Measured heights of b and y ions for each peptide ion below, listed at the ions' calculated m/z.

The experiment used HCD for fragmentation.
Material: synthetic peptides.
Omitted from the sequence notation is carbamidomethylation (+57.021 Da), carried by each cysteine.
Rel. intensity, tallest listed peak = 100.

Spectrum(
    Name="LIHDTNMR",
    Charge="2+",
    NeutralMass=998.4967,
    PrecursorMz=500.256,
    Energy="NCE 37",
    mz=[175.119, 227.175, 306.159, 364.234, 387.172, 420.202, 443.714, 479.261, 521.250, 636.277, 773.336, 886.420],
    rel=[15, 1, 4, 5, 100, 4, 6, 1, 56, 89, 49, 3],
    assignment=["y1", "b2", "y2", "b3", "y6 2+", "y3", "y7 2+", "b4", "y4", "y5", "y6", "y7"]
)

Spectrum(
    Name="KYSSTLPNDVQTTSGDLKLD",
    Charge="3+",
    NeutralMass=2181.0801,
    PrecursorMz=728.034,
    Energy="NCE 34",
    mz=[134.045, 247.129, 292.166, 375.224, 379.198, 389.211, 466.230, 488.308, 503.746, 539.275, 553.280, 567.277, 603.335, 660.356, 680.361, 703.344, 747.388, 848.436, 891.457, 949.484, 1006.484, 1077.542, 1105.552],
    rel=[23, 26, 11, 41, 7, 12, 6, 17, 11, 7, 9, 9, 6, 23, 100, 6, 24, 22, 6, 24, 58, 15, 15],
    assignment=["y1", "y2", "b2", "y3", "b3", "b7 2+", "b4", "y4", "b9 2+", "y10 2+", "b10 2+", "b5", "y5", "y6", "b6", "y13 2+", "y7", "y8", "b8", "y9", "b9", "y10", "b10"]
)

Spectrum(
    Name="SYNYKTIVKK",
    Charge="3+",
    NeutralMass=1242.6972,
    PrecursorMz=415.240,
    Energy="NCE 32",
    mz=[147.113, 187.642, 244.184, 251.103, 275.208, 294.708, 328.656, 358.755, 365.146, 374.276, 440.287, 487.360, 497.308, 528.209, 549.303, 578.840, 588.408, 656.304, 716.503, 757.352, 870.436, 879.566, 993.609],
    rel=[100, 3, 2, 39, 89, 4, 1, 15, 18, 67, 38, 33, 79, 4, 1, 30, 90, 2, 60, 10, 1, 20, 3],
    assignment=["y1", "y3 2+", "y4 2+", "b2", "y2", "y5 2+", "b5 2+", "y6 2+", "b3", "y3", "y7 2+", "y4", "y8 2+", "b4", "b9 2+", "y9 2+", "y5", "b5", "y6", "b6", "b7", "y7", "y8"]
)

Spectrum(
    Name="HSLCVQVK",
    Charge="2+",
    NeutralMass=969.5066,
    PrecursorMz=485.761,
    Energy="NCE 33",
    mz=[147.113, 225.098, 246.181, 249.610, 299.144, 363.174, 374.240, 473.308, 498.213, 597.281, 633.339, 725.340, 746.423, 824.408, 833.455],
    rel=[100, 66, 37, 19, 23, 9, 9, 12, 45, 63, 13, 50, 42, 18, 94],
    assignment=["y1", "b2", "y2", "b4 2+", "b5 2+", "b6 2+", "y3", "y4", "b4", "b5", "y5", "b6", "y6", "b7", "y7"]
)

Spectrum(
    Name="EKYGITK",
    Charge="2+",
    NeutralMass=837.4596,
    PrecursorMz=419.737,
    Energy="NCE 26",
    mz=[147.113, 258.145, 418.266, 421.208, 581.329, 692.361],
    rel=[74, 39, 31, 11, 100, 12],
    assignment=["y1", "b2", "y4", "b3", "y5", "b6"]
)

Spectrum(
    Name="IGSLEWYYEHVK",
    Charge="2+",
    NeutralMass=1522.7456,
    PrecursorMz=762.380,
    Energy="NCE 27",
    mz=[147.113, 171.113, 246.181, 258.145, 371.229, 383.240, 500.271, 512.283, 512.748, 577.269, 633.811, 639.793, 675.346, 677.327, 686.351, 689.327, 705.838, 838.409, 849.414, 1012.477, 1024.489, 1141.520, 1153.531, 1266.615, 1278.579, 1353.647, 1377.647, 1410.669],
    rel=[14, 15, 13, 39, 8, 22, 17, 20, 5, 7, 12, 5, 47, 25, 10, 1, 37, 75, 5, 2, 100, 2, 63, 10, 6, 7, 7, 15],
    assignment=["y1", "b2", "y2", "b3", "b4", "y3", "b5", "y4", "y7 2+", "y8 2+", "y9 2+", "b10 2+", "y5", "y10 2+", "b6", "b11 2+", "y11 2+", "y6", "b7", "b8", "y7", "b9", "y8", "y9", "b10", "y10", "b11", "y11"]
)

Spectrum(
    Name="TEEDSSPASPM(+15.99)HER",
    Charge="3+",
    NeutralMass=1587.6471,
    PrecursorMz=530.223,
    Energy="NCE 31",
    mz=[175.119, 231.098, 304.162, 343.158, 360.140, 386.674, 422.193, 441.220, 470.719, 475.167, 514.235, 557.751, 588.256, 615.264, 679.786, 685.309, 744.307, 772.341, 843.378, 940.431, 1027.463],
    rel=[7, 86, 6, 29, 10, 16, 3, 9, 100, 2, 24, 24, 5, 36, 79, 47, 10, 26, 11, 34, 4],
    assignment=["y1", "b2", "y2", "y5 2+", "b3", "y6 2+", "y7 2+", "y3", "y8 2+", "b4", "y9 2+", "y10 2+", "y4", "y11 2+", "y12 2+", "y5", "y13 2+", "y6", "y7", "y8", "y9"]
)